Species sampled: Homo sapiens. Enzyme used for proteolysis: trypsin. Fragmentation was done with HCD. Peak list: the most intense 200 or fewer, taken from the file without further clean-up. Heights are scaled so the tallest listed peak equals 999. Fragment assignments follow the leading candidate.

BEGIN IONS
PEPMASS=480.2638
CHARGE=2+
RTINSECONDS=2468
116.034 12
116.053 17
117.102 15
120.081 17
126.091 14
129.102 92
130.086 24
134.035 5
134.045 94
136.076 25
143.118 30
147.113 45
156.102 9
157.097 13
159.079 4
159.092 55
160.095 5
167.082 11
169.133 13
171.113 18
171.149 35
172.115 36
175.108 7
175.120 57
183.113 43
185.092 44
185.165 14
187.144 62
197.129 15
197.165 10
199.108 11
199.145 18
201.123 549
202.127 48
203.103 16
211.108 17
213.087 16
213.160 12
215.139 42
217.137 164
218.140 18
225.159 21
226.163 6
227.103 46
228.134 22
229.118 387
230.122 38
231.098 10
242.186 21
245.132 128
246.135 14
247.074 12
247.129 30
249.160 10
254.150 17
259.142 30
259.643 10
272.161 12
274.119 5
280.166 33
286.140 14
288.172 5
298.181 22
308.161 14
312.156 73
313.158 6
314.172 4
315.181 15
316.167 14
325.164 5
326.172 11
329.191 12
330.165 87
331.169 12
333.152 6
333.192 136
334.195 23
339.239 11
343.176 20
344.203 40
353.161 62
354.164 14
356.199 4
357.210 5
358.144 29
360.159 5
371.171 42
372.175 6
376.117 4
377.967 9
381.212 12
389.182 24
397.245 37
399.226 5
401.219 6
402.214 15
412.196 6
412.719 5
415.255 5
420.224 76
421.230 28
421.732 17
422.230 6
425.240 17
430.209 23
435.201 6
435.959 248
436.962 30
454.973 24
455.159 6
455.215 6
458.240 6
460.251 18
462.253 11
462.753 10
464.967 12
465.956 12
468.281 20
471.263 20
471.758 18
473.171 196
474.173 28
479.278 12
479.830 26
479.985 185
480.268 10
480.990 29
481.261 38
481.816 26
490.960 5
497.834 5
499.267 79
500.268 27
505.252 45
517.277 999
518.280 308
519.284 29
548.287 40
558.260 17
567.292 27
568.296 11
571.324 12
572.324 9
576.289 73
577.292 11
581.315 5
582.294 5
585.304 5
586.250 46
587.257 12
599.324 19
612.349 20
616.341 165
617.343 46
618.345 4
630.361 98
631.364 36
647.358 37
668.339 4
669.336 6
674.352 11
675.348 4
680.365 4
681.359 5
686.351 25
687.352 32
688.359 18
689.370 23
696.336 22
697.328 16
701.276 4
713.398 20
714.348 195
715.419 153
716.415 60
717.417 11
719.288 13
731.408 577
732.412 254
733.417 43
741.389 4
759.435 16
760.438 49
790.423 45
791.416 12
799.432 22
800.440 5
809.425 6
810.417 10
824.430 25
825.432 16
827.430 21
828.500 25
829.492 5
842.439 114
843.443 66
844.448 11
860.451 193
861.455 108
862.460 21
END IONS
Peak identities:
147.113	y1 +K
333.192	y2 +W
420.224	y3 +S
517.277	y4 +P
259.142	y4++
630.361	y5 +L
731.408	y6 +T
860.451	y7 +Q(+0.98)
229.118	b2 +VQ(+0.98)
330.165	b3 +T
129.102	y1-H2O
130.086	y1-NH3
315.181	y2-H2O
316.167	y2-NH3
402.214	y3-H2O
499.267	y4-H2O
612.349	y5-H2O
713.398	y6-H2O
842.439	y7-H2O
211.108	b2-H2O
312.156	b3-H2O
425.240	b4-H2O
201.123	a2
157.097	internal-PS-CO
167.082	internal-PS-H2O
185.092	internal-PS
187.144	internal-TL-CO
197.129	internal-TL-H2O
203.103	internal-Q(+0.98)T-CO
213.087	internal-Q(+0.98)T-H2O
215.139	internal-TL
231.098	internal-Q(+0.98)T
274.119	internal-SW
353.161	internal-PSW-H2O
371.171	internal-PSW
399.226	internal-TLPS
159.092	imm W
160.095	imm W iso1
202.127	a2 iso1
230.122	b2 iso1
259.643	y4++ iso1
313.158	b3-H2O iso1
331.169	b3 iso1
334.195	y2 iso1
354.164	internal-PSW-H2O iso1
372.175	internal-PSW iso1
421.230	y3 iso1
422.230	y3 iso2
500.268	y4-H2O iso1
518.280	y4 iso1
519.284	y4 iso2
631.364	y5 iso1
732.412	y6 iso1
733.417	y6 iso2
843.443	y7-H2O iso1
844.448	y7-H2O iso2
861.455	y7 iso1
862.460	y7 iso2
Ranked matches: {"VQ(+0.98)TLPSWK": "99%"}
PTMs: deamidation on Q2 | Molecular formula: C45H70N10O13 | Monoisotopic mass: 958.5124 Da | Share of listed intensity explained: 57% | Cleavages seen: 7 of 7 | Source protein: Rho GTPase-activating protein 22 (ARHGAP22, Q7Z5H3) | Residues: 422-429 | Measured neutral mass: 958.513 Da